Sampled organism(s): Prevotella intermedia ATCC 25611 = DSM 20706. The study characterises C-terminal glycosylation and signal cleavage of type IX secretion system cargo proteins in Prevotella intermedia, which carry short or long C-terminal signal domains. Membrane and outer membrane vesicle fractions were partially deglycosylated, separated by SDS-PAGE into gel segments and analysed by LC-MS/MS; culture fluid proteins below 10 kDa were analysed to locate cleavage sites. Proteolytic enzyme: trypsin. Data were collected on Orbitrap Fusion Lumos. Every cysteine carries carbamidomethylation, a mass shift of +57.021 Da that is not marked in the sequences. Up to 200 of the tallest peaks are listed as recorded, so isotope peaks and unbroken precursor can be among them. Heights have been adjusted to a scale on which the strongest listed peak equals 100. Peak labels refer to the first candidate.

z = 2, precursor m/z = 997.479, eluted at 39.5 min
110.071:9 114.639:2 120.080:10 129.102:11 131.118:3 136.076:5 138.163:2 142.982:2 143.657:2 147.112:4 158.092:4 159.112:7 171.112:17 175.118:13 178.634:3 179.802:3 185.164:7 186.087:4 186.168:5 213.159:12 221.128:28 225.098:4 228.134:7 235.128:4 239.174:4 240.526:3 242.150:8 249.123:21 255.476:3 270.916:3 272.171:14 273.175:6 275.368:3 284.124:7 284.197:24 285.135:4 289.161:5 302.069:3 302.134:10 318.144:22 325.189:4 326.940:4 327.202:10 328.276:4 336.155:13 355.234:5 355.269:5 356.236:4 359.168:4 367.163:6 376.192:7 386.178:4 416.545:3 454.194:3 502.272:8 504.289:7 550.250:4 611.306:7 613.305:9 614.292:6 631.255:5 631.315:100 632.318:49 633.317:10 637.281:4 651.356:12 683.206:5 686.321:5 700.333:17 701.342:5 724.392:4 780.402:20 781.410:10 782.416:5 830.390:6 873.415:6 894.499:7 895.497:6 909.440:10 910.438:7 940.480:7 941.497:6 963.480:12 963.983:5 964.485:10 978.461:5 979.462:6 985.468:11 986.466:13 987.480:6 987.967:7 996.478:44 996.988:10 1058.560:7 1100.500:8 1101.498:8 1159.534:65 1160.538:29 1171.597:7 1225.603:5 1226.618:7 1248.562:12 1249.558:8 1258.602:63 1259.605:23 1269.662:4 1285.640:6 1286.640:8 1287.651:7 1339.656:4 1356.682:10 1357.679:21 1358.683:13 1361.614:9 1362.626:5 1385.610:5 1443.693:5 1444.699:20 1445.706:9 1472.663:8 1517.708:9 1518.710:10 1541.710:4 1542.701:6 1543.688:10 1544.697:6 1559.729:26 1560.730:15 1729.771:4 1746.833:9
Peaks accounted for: 175.118 [y1 +R], 376.192 [y3 +NS], 504.289 [y4 +K], 651.356 [y5 +F], 780.402 [y6 +E], 909.440 [y7 +E], 1159.534 [y9 +YS], 1258.602 [y10 +V], 1357.679 [y11 +V], 1444.699 [y12 +S], 1559.729 [y13 +D], 873.415 [y15^2 +SV], 249.123 [b2 +TF], 336.155 [b3 +S], 550.250 [b5 +VD], 637.281 [b6 +S], 158.092 [y1-17], 359.168 [y3-17], 978.461 [y8-18], 1339.656 [y11-18], 1541.710 [y13-18], 1542.701 [y13-17], 318.144 [b3-18], 1472.663 [b13-18], 221.128 [a2], 284.124 [int SVD-18], 302.134 [int SVD], 120.080 [Imm-F], 136.076 [Imm-Y], 781.410 [y6 13C], 782.416 [y6 13C2], 910.438 [y7 13C], 979.462 [y8-18 13C], 1160.538 [y9 13C], 1259.605 [y10 13C], 1358.683 [y11 13C], 1445.706 [y12 13C], 1560.730 [y13 13C]
Candidate: TFSVDSVVYSEEFKNSR
Confidence: secure
PTMs: none
Elemental formula: C88H132N22O31
Theoretical neutral mass: 1992.9429 Da
Bonds covered: 13 of 16
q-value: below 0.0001
Observed mass: 1992.943 Da